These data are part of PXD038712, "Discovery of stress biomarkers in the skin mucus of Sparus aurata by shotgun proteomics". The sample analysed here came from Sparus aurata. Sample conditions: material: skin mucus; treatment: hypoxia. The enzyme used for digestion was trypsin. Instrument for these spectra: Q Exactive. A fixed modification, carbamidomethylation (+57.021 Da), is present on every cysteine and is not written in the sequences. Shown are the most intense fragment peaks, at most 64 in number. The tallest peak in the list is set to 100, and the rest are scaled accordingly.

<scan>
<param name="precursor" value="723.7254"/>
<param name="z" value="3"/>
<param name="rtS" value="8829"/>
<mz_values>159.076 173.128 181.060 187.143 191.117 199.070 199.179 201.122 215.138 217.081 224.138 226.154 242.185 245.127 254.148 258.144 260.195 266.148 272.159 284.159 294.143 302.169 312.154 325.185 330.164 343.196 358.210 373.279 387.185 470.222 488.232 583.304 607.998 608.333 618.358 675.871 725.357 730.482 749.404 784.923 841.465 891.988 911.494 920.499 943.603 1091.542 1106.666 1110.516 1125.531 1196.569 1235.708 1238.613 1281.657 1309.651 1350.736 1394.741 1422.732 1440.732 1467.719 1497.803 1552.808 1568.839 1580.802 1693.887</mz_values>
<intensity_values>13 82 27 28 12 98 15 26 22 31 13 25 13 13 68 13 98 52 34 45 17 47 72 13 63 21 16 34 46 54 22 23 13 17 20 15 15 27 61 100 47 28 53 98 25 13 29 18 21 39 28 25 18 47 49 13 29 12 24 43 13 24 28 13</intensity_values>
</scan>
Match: (ac)-SSLGTLAFDEYGRPFIIIK
Posterior probability: 99%
Competing matches: none in contention
Chemical formula: C102H157N23O29; Precursor error: +1.2 ppm; Intensity explained: 73%; Backbone bonds with an ion: 13 of 18; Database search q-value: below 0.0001; From protein: T-complex protein 1 subunit epsilon (CCT5, A0A671XH78); Residues: 2-20; Species: Sparus aurata; Observed mass: 2168.154 Da
Assigned peaks:
159.076 → internal GT
173.128 → internal SL-CO
187.143 → y3(2+)
199.070 → b2-H2O
201.122 → internal SL
215.138 → internal TL
217.081 → b2
242.185 → y2-H2O
245.127 → internal PF
254.148 → internal LGT-H2O
258.144 → internal SLG
260.195 → y2
272.159 → internal LGT
302.169 → a3
312.154 → b3-H2O
330.164 → b3
343.196 → internal GTLA
358.210 → internal PFI
373.279 → y3
387.185 → b4
470.222 → b5-H2O
488.232 → b5
583.304 → b6-H2O
618.358 → y10(2+)
675.871 → y11(2+)
730.482 → y6
749.404 → y12(2+)
784.923 → y13(2+)
841.465 → y14(2+)
891.988 → y15(2+)
911.494 → y16-H2O(2+)
920.499 → y16(2+)
943.603 → y8
1106.666 → y9
1235.708 → y10
1350.736 → y11
1497.803 → y12
1568.839 → y13